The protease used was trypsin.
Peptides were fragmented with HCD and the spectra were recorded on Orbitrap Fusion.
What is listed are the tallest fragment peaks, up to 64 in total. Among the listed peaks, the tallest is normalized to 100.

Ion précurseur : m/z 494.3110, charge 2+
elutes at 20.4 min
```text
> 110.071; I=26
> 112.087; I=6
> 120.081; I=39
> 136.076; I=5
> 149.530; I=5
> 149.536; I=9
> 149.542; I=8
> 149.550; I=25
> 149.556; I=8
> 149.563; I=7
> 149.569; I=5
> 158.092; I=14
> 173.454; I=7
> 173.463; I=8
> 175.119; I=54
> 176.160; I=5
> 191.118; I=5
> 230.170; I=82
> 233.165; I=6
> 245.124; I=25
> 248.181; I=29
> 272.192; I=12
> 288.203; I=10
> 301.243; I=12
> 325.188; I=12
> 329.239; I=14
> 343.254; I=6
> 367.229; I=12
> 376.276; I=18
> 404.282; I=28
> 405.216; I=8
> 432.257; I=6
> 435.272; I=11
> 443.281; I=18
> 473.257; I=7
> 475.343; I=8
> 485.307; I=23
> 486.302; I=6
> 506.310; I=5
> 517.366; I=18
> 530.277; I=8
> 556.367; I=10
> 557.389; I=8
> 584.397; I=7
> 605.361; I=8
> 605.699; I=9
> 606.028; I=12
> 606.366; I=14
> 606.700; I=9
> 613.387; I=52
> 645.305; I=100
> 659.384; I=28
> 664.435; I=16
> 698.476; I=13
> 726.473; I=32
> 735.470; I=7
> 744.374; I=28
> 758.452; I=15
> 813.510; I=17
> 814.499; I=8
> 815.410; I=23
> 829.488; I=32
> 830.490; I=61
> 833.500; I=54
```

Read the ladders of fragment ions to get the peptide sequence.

With m/z 494.3110 and charge 2+, the precursor has a neutral mass of 986.607 Da.

From a start of water plus a proton (19.018), the y ions read from the C-terminal end:
y1 175.119: +156.101 = R
y 432.257: +257.138 = perhaps R + T (order unknown)
y 659.384: +227.127 = perhaps A + R, or L/I + N, or Q + V (order unknown)
Gap between the last y ion and the whole peptide (MH+): 328.23 = V with the terminal +229.16

b ions: N-terminus first, starting mass one proton (1.007):
b1 329.239: +328.232 = V with the terminal +229.16
b2 443.281: +114.042 = N
b3 556.367: +113.086 = L/I
b4 613.387: +57.020 = G
b5 726.473: +113.086 = L/I
b6 813.510: +87.037 = S
Delta (MH+ - H2O - last b): 156.09 = R

We match the spectrum to [+229.1629]-VNLGLSR, calculated mass 986.608 Da. Note that the steps do not separate L from I.

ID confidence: near certain, 98%
Peak annotations: 112.087 = imm. R-NH3 | 158.092 = y(1)-NH3 | 175.119 = y(1) | 230.170 = tag ion | 245.124 = y(2)-NH3 | 301.243 = a(1) | 329.239 = b(1) | 432.257 = y(4) | 443.281 = b(2) | 485.307 = p-H2O++ | 556.367 = b(3) | 613.387 = b(4) | 659.384 = y(6) | 698.476 = a(5) | 726.473 = b(5) | 813.510 = b(6)